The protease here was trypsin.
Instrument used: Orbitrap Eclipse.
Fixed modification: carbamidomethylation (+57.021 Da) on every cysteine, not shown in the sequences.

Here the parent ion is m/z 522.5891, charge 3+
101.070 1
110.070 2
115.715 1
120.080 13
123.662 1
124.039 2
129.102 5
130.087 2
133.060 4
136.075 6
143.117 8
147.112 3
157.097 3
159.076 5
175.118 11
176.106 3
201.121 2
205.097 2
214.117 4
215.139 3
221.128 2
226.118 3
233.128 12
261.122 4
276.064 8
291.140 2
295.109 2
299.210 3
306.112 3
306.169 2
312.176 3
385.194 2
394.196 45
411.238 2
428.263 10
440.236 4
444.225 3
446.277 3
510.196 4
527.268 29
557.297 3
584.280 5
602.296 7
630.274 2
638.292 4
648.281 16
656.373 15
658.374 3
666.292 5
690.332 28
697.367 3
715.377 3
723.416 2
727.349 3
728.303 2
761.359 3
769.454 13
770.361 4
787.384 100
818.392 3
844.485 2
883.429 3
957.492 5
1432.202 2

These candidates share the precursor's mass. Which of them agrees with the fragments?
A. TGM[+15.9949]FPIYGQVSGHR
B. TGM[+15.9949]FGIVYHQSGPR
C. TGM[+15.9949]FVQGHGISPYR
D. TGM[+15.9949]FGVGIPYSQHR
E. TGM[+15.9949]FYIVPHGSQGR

TGM[+15.9949]FGVGIPYSQHR (D). A count of matched b and y ions gives 5 for A, 5 for B, 4 for C, 13 for D and 4 for E.

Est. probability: 99%
Peak identities: y1 at 175.118, y2 at 312.176, y3 at 440.236, y4 at 527.268, y5 at 690.332, y6 at 787.384, y6(2+) at 394.196, y8 at 957.492, y10(2+) at 557.297, b2 at 159.076, b3 at 306.112, b5 at 510.196, b7 at 666.292, y6-17 at 770.361, y6-18(2+) at 385.194, b7-64 at 602.296, b7-18 at 648.281, b8-64 at 715.377, b8-18 at 761.359, a7 at 638.292, internal-GV-28 at 129.102, internal-GV at 157.097, internal-FG at 205.097, internal-GVG at 214.117, internal-PY-28 at 233.128, internal-PY at 261.122, internal-M[+15.9949]F at 295.109, imm Q at 101.070, imm H at 110.070, imm F at 120.080, imm Y at 136.075